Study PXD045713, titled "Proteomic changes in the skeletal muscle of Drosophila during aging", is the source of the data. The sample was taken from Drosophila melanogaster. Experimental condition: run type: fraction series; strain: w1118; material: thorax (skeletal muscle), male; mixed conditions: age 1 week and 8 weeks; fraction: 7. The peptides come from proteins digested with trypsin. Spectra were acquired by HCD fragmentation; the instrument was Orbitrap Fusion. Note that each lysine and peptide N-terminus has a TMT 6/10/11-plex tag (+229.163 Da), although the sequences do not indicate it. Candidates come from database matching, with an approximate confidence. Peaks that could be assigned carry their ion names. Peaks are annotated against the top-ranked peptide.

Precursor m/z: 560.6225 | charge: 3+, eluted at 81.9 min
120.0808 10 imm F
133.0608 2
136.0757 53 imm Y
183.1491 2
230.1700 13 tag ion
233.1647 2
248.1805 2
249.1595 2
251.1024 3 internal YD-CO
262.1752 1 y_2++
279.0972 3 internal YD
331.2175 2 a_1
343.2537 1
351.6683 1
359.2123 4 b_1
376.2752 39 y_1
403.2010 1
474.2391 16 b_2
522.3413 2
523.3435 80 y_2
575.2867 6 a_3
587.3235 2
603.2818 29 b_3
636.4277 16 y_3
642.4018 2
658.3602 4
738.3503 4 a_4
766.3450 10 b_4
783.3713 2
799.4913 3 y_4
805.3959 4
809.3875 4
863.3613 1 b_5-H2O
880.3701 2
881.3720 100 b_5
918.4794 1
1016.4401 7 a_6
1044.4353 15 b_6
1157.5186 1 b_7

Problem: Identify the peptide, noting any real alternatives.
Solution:
- EDEYDYLFK: 99%

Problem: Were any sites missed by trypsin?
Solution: Missed sites: 0.